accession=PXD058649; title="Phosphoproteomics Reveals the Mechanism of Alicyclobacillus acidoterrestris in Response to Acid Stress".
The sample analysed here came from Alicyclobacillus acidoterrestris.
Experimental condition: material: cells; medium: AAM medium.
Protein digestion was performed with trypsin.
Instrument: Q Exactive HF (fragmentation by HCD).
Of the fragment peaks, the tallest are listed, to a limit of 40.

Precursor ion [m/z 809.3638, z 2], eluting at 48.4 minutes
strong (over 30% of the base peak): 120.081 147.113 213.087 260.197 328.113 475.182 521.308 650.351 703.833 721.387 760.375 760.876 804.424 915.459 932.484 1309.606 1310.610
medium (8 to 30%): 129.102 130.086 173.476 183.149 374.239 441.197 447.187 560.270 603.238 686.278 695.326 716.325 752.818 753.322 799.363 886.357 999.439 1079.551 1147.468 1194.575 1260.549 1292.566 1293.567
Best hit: LPDDFQT[Phospho]AEFNLK, probability 99%
PTMs: phosphorylation on T7
Chemical formula: C70H105N16O26P
Backbone bonds with an ion: 10 of 12
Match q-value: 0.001
Observed mass: 1616.713 Da
Stretches of unproven order: P2-D3, F5-Q6
Assignments: y1 (147.113); y2 (260.197); y3 (374.239); y4 (521.308); y5 (650.351); y6 (721.387); y10 (1292.566); y12 2+ (752.818); b4 (441.197); b6 (716.325); y1-H2O (129.102); y1-NH3 (130.086); y7-H3PO4 (804.424); y8-H3PO4 (932.484); y9-H3PO4 (1079.551); y10-H3PO4 (1194.575); y11-H3PO4 (1309.606); y12-H3PO4 2+ (703.833); b7-H3PO4 (799.363); b9-H3PO4 (999.439); b11-H3PO4 (1260.549); a2 (183.149); precursor-H3PO4 2+ (760.375); int. PD (213.087); int. PDD (328.113); int. PDDF (475.182); int. PDDFQ (603.238); F immonium (120.081); y12 2+ M+1 (753.322); precursor-H3PO4 2+ M+1 (760.876); y10 M+1 (1293.567); y11-H3PO4 M+1 (1310.610)